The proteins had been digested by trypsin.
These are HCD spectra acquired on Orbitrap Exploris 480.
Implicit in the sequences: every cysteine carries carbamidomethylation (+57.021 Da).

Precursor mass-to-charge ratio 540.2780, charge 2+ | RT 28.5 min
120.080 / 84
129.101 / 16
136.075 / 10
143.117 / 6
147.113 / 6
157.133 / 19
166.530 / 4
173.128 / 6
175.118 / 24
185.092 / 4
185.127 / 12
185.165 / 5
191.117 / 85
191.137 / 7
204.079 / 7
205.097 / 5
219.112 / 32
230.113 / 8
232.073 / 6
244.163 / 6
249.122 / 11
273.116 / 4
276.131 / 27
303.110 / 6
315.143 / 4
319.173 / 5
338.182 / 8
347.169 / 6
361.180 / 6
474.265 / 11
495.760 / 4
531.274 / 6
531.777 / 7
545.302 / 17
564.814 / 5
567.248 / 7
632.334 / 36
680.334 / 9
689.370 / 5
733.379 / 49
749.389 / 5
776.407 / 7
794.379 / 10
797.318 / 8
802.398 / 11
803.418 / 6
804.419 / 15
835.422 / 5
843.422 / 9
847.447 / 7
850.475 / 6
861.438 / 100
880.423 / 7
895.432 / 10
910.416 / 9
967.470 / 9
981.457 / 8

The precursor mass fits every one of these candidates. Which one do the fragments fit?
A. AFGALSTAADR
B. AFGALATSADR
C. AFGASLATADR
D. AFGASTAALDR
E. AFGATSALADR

Answer: E (AFGATSALADR). Match counts for b and y ions: 8 for A, 9 for B, 8 for C, 9 for D and 11 for E.

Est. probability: 99%
Matched peaks: 120.080 -> imm. F; 157.133 -> int. AL-CO; 175.118 -> y1; 185.127 -> int. AL; 191.117 -> a2; 205.097 -> int. FG; 219.112 -> b2; 230.113 -> int. GAT; 273.116 -> y2-NH3; 276.131 -> b3; 319.173 -> a4; 347.169 -> b4; 361.180 -> y3; 474.265 -> y4; 531.274 -> p-H2O(2+); 531.777 -> p-H2O(2+) isotope; 545.302 -> y5; 632.334 -> y6; 733.379 -> y7; 804.419 -> y8; 843.422 -> y9-H2O; 861.438 -> y9